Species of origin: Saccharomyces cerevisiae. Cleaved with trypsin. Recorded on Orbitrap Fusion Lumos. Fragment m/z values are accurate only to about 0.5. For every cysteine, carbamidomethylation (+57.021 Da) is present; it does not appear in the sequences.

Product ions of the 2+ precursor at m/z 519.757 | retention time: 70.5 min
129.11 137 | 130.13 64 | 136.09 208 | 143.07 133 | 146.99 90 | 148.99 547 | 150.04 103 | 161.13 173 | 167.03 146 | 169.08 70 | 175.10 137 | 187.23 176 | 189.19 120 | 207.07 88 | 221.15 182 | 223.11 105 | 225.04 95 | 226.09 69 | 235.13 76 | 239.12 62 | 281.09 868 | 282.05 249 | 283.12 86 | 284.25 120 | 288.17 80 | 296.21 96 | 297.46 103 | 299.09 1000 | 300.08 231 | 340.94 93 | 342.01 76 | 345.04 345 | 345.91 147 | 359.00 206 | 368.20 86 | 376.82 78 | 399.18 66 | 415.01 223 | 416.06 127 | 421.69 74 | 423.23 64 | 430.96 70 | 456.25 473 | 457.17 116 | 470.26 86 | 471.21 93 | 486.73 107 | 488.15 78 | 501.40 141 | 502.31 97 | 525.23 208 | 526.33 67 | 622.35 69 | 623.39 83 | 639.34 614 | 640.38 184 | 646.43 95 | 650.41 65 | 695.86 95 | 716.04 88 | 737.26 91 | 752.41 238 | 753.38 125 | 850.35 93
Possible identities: {"STINS[+79.9663]PAIR": "high"}
Mods: phosphorylation on S5 | Chemical formula: C40H72N13O17P | Monoisotopic mass: 1037.4907 Da | From protein: Inner centromere protein SLI15 (SLI15, P38283) | Position in protein: 276-284 | Taxon: Saccharomyces cerevisiae | Stretches of unproven order: S1-T2
Peak annotations: a(2) at 161.13, y(1) at 175.10, b(2) at 189.19, y(2) at 288.17, y(3) at 359.00, y(7)-H3PO4(2+) at 376.82, b(4)-NH3 at 399.18, y(4) at 456.25, y(4) isotope at 457.17, y(5)-H3PO4 at 525.23, y(5)-H3PO4 isotope at 526.33, y(5) at 623.39, y(6)-H3PO4 at 639.34, y(6)-H3PO4 isotope at 640.38, y(6) at 737.26, y(7)-H3PO4 at 752.41, y(7)-H3PO4 isotope at 753.38, y(7) at 850.35